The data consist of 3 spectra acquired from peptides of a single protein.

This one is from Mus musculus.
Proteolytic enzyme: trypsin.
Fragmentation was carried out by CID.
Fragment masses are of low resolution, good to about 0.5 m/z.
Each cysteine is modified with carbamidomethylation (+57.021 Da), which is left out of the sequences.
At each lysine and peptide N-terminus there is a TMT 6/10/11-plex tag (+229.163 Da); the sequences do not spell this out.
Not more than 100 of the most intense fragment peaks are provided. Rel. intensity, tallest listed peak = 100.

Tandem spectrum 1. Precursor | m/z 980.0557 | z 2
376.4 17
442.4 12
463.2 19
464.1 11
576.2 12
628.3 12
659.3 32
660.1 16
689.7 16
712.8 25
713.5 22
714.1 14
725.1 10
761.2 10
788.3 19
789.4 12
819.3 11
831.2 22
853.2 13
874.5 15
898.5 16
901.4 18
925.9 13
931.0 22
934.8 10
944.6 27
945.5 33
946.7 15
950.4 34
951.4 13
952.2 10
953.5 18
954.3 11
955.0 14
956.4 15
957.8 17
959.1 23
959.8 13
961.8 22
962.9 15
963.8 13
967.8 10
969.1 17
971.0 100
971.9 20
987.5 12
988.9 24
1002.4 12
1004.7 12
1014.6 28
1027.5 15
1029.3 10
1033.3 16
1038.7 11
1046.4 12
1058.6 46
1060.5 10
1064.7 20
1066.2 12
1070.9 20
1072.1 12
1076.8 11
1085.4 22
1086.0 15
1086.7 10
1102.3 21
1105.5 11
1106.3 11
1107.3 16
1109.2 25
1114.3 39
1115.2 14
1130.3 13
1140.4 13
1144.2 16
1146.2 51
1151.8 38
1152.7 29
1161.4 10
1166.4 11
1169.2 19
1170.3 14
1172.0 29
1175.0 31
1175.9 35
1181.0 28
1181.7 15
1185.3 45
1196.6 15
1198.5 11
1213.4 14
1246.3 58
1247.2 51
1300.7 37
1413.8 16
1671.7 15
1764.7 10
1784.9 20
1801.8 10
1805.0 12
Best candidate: SQTNTLAIIESGGGILR
Confidence: near certain
Assigned peaks: 659.3 -> y7, 660.1 -> y7 iso1, 761.2 -> b5, 788.3 -> y8, 874.5 -> b6, 901.4 -> y9, 945.5 -> b7, 971.0 -> precursor-H2O++, 1014.6 -> y10, 1058.6 -> b8, 1181.7 -> y12-NH3, 1300.7 -> b10, 1413.8 -> y14, 1784.9 -> b16

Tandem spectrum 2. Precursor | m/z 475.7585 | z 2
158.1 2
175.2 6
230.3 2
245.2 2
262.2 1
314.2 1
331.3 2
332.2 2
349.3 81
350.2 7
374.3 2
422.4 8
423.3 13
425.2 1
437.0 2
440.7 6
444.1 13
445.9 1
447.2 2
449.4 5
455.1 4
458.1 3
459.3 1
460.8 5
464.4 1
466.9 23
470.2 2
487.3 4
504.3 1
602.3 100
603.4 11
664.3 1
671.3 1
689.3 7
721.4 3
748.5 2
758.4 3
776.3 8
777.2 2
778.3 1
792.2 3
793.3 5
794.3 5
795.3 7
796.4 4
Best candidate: GSLDSSR
Confidence: near certain
Assigned peaks: 158.1 -> y1-NH3, 175.2 -> y1, 245.2 -> y2-NH3, 349.3 -> y3, 350.2 -> y3 iso1, 466.9 -> precursor-H2O++, 487.3 -> b3, 602.3 -> b4, 603.4 -> b4 iso1, 689.3 -> b5, 758.4 -> b6-H2O, 776.3 -> b6, 777.2 -> b6 iso1

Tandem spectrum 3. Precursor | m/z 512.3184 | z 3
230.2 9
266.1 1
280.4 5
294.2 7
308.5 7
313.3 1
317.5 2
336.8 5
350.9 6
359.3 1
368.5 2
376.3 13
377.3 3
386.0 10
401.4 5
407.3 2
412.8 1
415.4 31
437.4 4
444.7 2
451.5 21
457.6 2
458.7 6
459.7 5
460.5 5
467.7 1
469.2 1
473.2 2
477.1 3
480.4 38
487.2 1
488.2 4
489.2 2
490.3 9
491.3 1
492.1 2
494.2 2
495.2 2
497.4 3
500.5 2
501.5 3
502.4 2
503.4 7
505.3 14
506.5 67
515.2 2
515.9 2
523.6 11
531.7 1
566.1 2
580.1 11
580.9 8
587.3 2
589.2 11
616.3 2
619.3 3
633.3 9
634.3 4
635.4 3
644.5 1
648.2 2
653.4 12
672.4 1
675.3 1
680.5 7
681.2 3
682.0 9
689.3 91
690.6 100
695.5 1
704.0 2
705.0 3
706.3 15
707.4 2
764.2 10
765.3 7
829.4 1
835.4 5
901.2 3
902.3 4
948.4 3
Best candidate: KIESENK
Confidence: near certain
Assigned peaks: 376.3 -> y1, 377.3 -> y1 iso1, 415.4 -> b3++, 458.7 -> b4++, 490.3 -> y2, 491.3 -> y2 iso1, 506.5 -> precursor-H2O+++, 523.6 -> b5++, 580.1 -> b6++, 619.3 -> y3, 706.3 -> y4, 707.4 -> y4 iso1, 835.4 -> y5

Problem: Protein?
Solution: Adenomatous polyposis coli protein (Apc, Q61315).